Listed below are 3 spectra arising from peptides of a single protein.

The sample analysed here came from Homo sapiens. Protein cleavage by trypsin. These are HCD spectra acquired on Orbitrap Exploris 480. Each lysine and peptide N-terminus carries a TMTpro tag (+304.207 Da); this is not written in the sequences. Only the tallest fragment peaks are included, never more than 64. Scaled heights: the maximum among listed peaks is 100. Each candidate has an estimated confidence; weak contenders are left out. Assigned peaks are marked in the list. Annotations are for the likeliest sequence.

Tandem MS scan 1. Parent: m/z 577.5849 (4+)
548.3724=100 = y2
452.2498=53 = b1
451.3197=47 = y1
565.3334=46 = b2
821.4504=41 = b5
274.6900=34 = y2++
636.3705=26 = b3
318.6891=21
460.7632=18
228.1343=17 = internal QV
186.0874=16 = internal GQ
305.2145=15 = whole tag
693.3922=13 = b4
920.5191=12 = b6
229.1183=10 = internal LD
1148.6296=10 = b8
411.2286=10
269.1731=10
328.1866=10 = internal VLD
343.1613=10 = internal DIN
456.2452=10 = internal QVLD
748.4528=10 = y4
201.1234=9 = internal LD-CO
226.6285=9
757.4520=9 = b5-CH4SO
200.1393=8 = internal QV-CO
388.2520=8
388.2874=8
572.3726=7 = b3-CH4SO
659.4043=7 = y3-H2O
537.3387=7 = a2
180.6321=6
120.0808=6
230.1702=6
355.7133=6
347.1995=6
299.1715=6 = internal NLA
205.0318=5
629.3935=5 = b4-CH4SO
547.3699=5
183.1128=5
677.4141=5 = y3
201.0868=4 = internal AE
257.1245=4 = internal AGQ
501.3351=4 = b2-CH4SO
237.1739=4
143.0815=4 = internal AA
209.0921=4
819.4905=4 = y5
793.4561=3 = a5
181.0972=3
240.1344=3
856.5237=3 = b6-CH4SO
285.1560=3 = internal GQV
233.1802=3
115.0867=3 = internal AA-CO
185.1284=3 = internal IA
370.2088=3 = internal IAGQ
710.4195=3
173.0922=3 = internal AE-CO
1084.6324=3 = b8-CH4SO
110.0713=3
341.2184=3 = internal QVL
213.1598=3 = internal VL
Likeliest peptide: M(+15.99)IAGQVLDINLAAEPK
How sure: very high

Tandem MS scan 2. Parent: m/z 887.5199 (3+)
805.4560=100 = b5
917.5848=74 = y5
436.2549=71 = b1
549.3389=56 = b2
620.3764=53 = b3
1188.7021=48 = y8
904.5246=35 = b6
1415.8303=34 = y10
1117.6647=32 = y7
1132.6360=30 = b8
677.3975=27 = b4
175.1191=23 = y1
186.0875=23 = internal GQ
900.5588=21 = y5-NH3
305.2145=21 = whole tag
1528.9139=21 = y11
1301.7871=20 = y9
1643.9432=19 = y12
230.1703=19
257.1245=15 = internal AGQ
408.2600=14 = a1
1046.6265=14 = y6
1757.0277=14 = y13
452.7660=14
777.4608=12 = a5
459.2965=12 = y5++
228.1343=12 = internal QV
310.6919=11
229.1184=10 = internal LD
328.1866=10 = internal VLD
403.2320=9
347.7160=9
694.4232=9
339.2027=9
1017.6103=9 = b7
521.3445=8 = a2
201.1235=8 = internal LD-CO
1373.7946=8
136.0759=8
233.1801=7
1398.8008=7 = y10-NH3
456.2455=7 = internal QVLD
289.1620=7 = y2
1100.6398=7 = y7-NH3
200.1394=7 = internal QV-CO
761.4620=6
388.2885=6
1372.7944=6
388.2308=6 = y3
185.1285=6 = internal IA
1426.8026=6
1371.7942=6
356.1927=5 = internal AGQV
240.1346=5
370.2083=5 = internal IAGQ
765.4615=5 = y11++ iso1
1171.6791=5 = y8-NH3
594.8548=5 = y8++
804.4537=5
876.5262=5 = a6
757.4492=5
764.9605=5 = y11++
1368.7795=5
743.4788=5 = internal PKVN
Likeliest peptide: MIAGQVLDINLAAEPKVNR
How sure: very high

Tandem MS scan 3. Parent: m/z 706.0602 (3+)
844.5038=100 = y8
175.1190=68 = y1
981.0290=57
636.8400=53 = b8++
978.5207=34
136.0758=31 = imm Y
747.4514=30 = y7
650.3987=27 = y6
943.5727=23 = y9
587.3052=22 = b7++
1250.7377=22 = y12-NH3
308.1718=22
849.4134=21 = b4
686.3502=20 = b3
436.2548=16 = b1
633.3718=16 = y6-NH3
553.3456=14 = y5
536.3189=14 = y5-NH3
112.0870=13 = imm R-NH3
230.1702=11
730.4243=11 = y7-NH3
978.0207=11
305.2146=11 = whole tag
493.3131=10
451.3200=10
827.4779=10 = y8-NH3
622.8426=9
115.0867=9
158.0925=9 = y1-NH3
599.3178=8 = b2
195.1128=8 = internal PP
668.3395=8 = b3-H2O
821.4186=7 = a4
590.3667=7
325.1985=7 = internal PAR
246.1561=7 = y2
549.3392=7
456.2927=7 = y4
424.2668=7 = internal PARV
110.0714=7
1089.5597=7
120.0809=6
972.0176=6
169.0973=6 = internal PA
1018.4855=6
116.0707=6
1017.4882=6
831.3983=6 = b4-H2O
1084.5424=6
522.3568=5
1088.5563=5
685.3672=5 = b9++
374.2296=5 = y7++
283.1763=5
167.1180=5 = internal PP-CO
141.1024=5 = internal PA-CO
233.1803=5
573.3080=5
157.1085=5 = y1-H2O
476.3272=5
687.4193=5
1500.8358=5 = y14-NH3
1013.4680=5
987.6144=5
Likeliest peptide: MYSYPARVPPPPPIAR
How sure: very high

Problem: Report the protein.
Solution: Heterogeneous nuclear ribonucleoproteins C1/C2 (HNRNPC, P07910).

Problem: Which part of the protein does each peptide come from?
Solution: MIAGQVLDINLAAEPK (74-89), MIAGQVLDINLAAEPKVNR (74-92), MYSYPARVPPPPPIAR (136-151).

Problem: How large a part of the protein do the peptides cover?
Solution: The sequence coverage is 35 of 306 residues, equal to 11%.